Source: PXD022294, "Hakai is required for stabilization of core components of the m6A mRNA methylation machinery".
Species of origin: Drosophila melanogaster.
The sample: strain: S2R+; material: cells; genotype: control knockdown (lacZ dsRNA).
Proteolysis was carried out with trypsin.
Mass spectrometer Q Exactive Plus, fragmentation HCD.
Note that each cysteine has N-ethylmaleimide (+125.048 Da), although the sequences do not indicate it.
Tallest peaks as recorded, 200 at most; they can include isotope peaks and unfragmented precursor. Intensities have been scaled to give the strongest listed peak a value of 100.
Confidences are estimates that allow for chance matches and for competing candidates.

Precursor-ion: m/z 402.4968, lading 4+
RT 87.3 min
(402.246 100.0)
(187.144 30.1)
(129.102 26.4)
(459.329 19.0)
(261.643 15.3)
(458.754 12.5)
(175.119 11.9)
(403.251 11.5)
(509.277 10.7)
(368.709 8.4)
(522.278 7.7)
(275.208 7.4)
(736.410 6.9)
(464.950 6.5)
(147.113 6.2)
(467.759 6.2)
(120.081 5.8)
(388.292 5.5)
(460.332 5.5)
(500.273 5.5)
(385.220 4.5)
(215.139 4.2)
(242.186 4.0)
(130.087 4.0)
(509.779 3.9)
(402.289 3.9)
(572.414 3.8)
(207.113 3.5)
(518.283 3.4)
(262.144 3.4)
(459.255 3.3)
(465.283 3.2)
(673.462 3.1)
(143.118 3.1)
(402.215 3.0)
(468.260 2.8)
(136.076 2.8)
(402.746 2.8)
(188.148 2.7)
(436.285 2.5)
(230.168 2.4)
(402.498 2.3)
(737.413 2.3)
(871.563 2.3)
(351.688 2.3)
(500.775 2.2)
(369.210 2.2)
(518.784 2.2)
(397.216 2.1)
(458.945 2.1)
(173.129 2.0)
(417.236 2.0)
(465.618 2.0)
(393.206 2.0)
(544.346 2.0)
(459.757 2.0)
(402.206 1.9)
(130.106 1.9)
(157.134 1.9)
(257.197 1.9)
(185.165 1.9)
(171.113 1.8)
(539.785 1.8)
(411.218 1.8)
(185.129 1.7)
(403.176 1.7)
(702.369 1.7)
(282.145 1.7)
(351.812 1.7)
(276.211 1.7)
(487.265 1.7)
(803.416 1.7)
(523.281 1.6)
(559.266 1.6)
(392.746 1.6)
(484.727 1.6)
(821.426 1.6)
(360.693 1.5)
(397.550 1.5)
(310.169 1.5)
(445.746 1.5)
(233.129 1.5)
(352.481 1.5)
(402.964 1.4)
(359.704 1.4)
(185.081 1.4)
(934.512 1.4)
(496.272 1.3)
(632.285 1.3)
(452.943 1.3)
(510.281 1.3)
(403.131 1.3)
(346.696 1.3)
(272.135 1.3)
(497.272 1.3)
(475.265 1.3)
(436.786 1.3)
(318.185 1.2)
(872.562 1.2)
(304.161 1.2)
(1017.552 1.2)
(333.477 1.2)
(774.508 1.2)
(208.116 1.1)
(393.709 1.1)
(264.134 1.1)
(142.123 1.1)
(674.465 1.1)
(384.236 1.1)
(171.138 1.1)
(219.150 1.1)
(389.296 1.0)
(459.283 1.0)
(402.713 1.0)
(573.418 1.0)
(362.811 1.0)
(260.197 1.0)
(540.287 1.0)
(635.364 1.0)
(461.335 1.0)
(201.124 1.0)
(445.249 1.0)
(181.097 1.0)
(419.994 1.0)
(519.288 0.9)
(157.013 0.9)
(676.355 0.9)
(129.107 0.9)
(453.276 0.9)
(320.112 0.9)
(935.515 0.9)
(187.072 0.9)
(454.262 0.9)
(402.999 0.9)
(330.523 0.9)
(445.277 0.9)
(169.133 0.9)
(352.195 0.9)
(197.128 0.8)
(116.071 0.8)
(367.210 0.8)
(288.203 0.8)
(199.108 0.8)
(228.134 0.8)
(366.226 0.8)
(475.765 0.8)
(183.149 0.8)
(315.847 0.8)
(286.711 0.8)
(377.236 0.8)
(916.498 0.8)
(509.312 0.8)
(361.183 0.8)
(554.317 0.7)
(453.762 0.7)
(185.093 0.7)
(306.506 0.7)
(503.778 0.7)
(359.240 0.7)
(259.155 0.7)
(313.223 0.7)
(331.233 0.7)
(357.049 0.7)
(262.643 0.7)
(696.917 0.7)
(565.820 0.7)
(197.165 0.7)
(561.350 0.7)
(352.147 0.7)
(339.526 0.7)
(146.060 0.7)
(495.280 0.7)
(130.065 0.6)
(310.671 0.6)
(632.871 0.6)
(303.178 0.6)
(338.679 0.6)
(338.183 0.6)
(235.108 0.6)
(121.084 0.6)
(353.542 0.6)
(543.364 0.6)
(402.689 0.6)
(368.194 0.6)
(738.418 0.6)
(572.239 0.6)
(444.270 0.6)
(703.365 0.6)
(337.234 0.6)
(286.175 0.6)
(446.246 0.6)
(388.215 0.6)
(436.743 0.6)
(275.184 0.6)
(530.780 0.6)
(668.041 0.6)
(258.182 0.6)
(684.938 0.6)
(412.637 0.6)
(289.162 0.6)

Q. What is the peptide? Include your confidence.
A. TIHRLDPTTIALKK (99%)

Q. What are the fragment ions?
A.
y1: 147.11
y2: 275.21
y3: 388.29
y4: 459.33
y4^2: 230.17
y5: 572.41
y5^2: 286.71
y6: 673.46
y6^2: 337.23
y7: 774.51
y8: 871.56
y8^2: 436.29
y12^2: 696.92
y12^3: 464.95
y13^4: 377.24
b2: 215.14
b3: 352.20
b6: 736.41
b6^2: 368.71
b7^2: 417.24
b8: 934.51
b8^2: 467.76
b9^2: 518.28
y1-H2O: 129.10
y1-NH3: 130.09
y2-H2O: 257.20
y2-NH3: 258.18
b2-H2O: 197.13
b6-H2O^2: 359.70
b8-H2O: 916.50
b8-H2O^2: 458.75
b9-H2O: 1017.55
b9-H2O^2: 509.28
b10-H2O^2: 565.82
a2: 187.14
parent^4: 402.50
internal IA-CO: 157.13
internal PT-CO: 171.11
internal PT-H2O: 181.10
internal IA: 185.13
internal PT: 199.11
internal LK: 242.19
internal TIA: 286.18
internal ALK: 313.22
internal RLD: 385.22
internal HRLD: 522.28
a2+i: 188.15
y2+i: 276.21
b6^2+i: 369.21
y3+i: 389.30
parent^4+i: 402.75
parent^4+2i: 403.00
y8^2+i: 436.79
b8-H2O^2+i: 459.26
b8-H2O^2+2i: 459.76
y4+i: 460.33
y4+2i: 461.34
y12^3+i: 465.28
y12^3+2i: 465.62
b8^2+i: 468.26
b9-H2O^2+i: 509.78
b9-H2O^2+2i: 510.28
b9^2+i: 518.78
b9^2+2i: 519.29
internal HRLD+i: 523.28
y5+i: 573.42
y6+i: 674.47
b6+i: 737.41
b6+2i: 738.42
y8+i: 872.56
b8+i: 935.52